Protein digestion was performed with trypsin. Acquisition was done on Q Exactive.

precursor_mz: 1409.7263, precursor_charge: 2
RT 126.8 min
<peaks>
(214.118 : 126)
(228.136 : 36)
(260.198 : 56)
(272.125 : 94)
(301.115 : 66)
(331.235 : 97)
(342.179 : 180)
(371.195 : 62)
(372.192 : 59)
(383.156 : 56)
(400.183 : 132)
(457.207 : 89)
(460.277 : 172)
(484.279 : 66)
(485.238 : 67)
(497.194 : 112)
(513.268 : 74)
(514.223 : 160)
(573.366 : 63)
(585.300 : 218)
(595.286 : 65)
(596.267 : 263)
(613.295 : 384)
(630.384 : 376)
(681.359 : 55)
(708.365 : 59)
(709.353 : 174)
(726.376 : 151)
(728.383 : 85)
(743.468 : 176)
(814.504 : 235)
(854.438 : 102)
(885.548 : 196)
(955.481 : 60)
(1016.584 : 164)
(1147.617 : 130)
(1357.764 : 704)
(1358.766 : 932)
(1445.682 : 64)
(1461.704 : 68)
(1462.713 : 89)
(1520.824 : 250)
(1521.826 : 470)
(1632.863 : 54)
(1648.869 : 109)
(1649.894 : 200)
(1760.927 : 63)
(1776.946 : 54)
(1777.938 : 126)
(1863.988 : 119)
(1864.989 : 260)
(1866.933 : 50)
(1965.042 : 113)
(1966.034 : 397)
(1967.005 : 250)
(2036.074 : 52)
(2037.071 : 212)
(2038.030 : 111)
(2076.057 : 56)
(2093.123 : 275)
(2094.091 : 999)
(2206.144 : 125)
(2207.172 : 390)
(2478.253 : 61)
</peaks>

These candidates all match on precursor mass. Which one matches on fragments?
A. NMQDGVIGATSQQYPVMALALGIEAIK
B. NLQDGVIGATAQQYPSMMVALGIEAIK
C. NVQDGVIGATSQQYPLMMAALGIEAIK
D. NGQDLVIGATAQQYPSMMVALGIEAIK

C, i.e. NVQDGVIGATSQQYPLMMAALGIEAIK. b and y ions matched to peaks: 7 for A, 8 for B, 27 for C and 7 for D.

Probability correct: 0.99
Marked peaks: 214.12 [b2]; 228.14 [VQ internal]; 260.20 [y2]; 272.13 [DGV internal]; 301.12 [QDG internal]; 331.24 [y3]; 342.18 [b3]; 371.20 [GIEA internal]; 400.18 [VQDG internal]; 457.21 [b4]; 460.28 [y4]; 497.19 [b5-NH3]; 514.22 [b5]; 573.37 [y5]; 585.30 [a6]; 595.29 [b6-H2O]; 596.27 [b6-NH3]; 613.30 [b6]; 630.38 [y6]; 708.37 [b7-H2O]; 709.35 [b7-NH3]; 726.38 [b7]; 743.47 [y7]; 814.50 [y8]; 854.44 [b9]; 885.55 [y9]; 955.48 [b10]; 1016.58 [y10]; 1147.62 [y11]; 1357.76 [y13]; 1358.77 [y13 iso1]; 1461.70 [b14]; 1462.71 [b14 iso1]; 1520.82 [y14]; 1648.87 [y15]; 1776.95 [y16]; 1863.99 [y17]; 1864.99 [y17 iso1]; 1965.04 [y18]; 2036.07 [y19]; 2076.06 [y20-NH3]; 2206.14 [y21]